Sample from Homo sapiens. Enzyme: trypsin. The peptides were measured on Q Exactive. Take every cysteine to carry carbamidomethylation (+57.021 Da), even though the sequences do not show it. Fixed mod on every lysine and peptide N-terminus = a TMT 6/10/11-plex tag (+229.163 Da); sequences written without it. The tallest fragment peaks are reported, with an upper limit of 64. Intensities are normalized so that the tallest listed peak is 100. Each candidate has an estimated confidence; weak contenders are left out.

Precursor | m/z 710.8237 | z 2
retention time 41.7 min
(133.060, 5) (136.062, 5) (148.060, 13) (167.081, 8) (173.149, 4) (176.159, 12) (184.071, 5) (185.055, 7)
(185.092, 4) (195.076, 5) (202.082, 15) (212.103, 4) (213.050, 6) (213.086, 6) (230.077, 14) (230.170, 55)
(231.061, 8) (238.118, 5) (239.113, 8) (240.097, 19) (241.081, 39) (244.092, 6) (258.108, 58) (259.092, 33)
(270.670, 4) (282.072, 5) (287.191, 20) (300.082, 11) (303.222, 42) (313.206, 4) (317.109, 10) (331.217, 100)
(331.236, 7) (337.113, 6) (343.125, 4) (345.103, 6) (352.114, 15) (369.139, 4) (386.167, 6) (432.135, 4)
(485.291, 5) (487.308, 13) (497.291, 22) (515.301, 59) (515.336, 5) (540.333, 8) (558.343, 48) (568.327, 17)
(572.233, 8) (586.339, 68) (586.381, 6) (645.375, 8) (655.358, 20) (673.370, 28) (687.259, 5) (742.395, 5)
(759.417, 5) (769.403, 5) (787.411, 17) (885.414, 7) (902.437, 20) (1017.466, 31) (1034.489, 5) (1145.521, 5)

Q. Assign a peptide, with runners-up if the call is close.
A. TPSASNDDQQE - almost certain, 99%

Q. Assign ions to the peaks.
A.
- y1, 148.060
- internal PS-H2O, 167.081
- internal SN-H2O, 184.071
- internal PS, 185.092
- internal SN, 202.082
- internal ND, 230.077
- intact tag, 230.170
- internal DD, 231.061
- internal DQ, 244.092
- y2-H2O, 258.108
- y2-NH3, 259.092
- a1, 303.222
- internal SND, 317.109
- b1, 331.217
- internal NDD, 345.103
- y3-H2O, 386.167
- internal SNDD, 432.135
- a3, 487.308
- b3-H2O, 497.291
- b3, 515.301
- a4, 558.343
- b4-H2O, 568.327
- internal PSASND, 572.233
- b4, 586.339
- a5, 645.375
- b5-H2O, 655.358
- b5, 673.370
- a6, 759.417
- b6-H2O, 769.403
- b6, 787.411
- b7-NH3, 885.414
- b7, 902.437
- b8, 1017.466
- b9, 1145.521

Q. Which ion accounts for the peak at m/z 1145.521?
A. Peak m/z 1145.521 -> b9: the first 9 residues (TPSASNDDQ), charge 1+.

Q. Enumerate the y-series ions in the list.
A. y1.

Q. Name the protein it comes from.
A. Small glutamine-rich tetratricopeptide repeat-containing protein alpha (SGTA, O43765), residues 303 to 313.